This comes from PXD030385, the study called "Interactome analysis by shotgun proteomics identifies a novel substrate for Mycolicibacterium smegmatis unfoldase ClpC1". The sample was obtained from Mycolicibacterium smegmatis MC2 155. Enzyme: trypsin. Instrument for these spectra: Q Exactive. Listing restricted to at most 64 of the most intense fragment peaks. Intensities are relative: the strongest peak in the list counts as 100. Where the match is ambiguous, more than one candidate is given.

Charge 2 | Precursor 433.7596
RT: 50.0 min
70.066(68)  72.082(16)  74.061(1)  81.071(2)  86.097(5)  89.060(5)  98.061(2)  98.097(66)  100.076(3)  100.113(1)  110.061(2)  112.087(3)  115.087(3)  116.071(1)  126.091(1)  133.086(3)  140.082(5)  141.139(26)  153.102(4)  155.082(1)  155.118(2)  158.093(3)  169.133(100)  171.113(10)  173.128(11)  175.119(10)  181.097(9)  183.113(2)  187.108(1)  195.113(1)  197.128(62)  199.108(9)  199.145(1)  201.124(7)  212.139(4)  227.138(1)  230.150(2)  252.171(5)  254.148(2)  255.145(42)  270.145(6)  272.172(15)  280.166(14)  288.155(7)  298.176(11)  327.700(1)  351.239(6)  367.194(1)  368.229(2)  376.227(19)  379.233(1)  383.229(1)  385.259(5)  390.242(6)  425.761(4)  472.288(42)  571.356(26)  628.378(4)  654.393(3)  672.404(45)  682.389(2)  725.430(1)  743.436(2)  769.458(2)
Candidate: VPGLDLPR - 90%
Formula: C39H67N11O11; Error: +2.9 ppm; Intensity explained: 47%; Protein match: Na(+)/H(+) antiporter NhaA (nhaA, I7F9N6); Position in protein: 379-386; Species: Mycolicibacterium smegmatis; Observed mass: 865.505 Da; Order taken from the database: V1-P2, L4-D5
Explained peaks: immonium P at 70.066, immonium V at 72.082, immonium L/I at 86.097, immonium R-17 at 112.087, internal PG at 155.082, y1-17 at 158.093, a2 at 169.133, internal GL at 171.113, y1 at 175.119, b2 at 197.128, b3 at 254.148, y2-17 at 255.145, y2 at 272.172, y3-17 at 368.229, y3 at 385.259